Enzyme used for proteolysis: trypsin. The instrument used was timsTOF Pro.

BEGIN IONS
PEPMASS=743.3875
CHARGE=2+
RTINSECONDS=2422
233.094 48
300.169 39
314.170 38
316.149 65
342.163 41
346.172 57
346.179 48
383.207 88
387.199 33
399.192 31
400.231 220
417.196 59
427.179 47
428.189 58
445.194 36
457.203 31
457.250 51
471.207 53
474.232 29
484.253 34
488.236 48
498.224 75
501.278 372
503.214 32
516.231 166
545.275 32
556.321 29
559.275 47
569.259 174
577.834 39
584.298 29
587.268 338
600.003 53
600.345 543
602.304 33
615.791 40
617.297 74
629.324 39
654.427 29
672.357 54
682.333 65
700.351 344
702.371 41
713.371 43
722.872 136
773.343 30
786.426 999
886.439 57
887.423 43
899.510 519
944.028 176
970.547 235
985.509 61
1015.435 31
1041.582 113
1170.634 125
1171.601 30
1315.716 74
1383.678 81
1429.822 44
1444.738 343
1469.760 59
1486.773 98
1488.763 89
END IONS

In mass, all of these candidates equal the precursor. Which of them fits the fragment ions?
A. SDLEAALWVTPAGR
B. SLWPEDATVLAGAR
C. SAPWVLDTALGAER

The answer is A. Per candidate, the matched b and y ions number 14 for A, 2 for B and 0 for C.

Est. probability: 0.99
Assignments:
- internal-LW, 300.169
- internal-LEA, 314.170
- b3, 316.149
- y4-NH3, 383.207
- y4, 400.231
- a4, 417.196
- b4-H2O, 427.179
- b4, 445.194
- y5-NH3, 484.253
- a5, 488.236
- b5-H2O, 498.224
- y5, 501.278
- b5, 516.231
- a6, 559.275
- b6-H2O, 569.259
- b6, 587.268
- y6, 600.345
- a7, 672.357
- b7, 700.351
- y7, 786.426
- b8, 886.439
- y8, 899.510
- y9, 970.547
- y10, 1041.582
- y11, 1170.634